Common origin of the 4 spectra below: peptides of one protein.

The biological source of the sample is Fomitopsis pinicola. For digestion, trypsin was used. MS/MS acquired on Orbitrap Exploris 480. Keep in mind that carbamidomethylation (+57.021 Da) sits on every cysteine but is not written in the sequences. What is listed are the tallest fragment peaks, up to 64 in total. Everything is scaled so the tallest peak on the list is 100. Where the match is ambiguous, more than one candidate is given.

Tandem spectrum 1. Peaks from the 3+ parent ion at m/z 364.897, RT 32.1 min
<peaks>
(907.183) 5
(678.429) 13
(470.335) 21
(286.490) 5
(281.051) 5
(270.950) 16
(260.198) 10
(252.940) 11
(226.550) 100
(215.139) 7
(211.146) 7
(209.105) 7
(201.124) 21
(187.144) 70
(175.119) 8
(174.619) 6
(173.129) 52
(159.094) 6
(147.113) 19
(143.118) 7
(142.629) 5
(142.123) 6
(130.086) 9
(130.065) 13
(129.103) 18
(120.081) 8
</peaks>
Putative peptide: TITVAHPLLK (very strong, 99%)
Interpreted peaks: 187.144 y3^2, 470.335 y4, 147.113 y1, 129.103 y1-H2O, 678.429 y6, 260.198 y2, 130.086 y1-NH3, 215.139 b2

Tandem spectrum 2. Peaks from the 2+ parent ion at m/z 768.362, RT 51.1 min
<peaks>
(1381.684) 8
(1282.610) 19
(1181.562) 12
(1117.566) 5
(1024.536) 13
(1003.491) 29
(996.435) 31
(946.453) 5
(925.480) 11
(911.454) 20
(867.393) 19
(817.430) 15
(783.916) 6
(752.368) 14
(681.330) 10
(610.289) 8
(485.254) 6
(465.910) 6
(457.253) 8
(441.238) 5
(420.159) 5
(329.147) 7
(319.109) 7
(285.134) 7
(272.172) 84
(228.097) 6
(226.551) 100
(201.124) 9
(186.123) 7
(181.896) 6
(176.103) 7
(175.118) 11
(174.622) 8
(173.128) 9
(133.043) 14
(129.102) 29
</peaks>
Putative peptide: TGCTLGEGPLYDPR (very strong, 99%)
Interpreted peaks: 272.172 y2, 1003.491 y9, 817.430 y7, 133.043 C(cam) immonium, 175.118 y1, 319.109 b3, 420.159 b4, 946.453 y8

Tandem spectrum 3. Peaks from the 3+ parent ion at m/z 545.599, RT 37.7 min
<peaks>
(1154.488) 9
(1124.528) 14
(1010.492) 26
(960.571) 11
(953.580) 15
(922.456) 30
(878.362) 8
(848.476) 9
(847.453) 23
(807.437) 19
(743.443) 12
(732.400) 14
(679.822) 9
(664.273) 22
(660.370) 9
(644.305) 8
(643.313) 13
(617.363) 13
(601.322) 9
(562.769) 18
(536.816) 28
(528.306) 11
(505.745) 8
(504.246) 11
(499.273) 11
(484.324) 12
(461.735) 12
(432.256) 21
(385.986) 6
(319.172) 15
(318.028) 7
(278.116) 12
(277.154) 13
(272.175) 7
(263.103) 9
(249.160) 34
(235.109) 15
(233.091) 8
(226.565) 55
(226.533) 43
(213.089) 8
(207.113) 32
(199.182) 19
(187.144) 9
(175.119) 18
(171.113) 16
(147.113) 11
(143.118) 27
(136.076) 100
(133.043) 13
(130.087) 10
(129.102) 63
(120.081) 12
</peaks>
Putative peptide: IYAYNYDDGKLSGR (very strong, 99%)
Interpreted peaks: 136.076 Y immonium, 249.160 a2, 1010.492 y9, 432.256 y4, 562.769 y10^2, 175.119 y1, 319.172 y3, 732.400 y7, 1124.528 y10, 617.363 y6, 277.154 b2, 679.822 y12^2, 644.305 y11^2, 505.745 y9^2

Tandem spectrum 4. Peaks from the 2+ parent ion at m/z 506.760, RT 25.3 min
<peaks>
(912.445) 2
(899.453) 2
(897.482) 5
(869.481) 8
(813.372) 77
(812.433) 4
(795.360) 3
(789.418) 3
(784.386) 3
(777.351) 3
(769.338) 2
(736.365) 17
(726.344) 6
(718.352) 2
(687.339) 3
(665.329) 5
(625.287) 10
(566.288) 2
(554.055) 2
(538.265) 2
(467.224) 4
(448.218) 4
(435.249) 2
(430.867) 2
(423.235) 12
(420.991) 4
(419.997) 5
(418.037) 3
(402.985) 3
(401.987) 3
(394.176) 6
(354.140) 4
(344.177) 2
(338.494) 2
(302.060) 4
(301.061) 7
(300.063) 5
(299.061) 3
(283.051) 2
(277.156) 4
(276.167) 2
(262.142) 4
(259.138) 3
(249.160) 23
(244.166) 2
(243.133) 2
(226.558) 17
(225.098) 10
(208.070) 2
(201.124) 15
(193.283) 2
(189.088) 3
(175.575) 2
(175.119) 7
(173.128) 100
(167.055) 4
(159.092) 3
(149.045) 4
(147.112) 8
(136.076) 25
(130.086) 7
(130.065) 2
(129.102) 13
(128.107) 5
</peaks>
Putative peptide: YIAGTLCSK (strong, 95%)
Interpreted peaks: 136.076 Y immonium, 249.160 a2, 736.365 y7, 129.102 y1-H2O, 147.112 y1, 130.086 y1-NH3, 394.176 y3, 665.329 y6, 277.156 b2, 718.352 y7-H2O
Probably co-isolated: TVSTSDFTR, charge 2, m/z 507.25; its peaks: 175.119 y1, 201.124 b2, 276.167 y2, 423.235 y3, 538.265 y4, 726.344 y6, 813.372 y7, 912.445 y8

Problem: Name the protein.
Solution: SMP-30/Gluconolactonase/LRE-like region domain-containing protein (FOMPIDRAFT_50998, S8EFR9, Fomitopsis schrenkii).

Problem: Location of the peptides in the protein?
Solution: TITVAHPLLK (7-16), TGCTLGEGPLYDPR (17-30), YIAGTLCSK (127-135), IYAYNYDDGKLSGR (184-197).

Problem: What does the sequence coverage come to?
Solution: Covered residues: 47/315 (15%).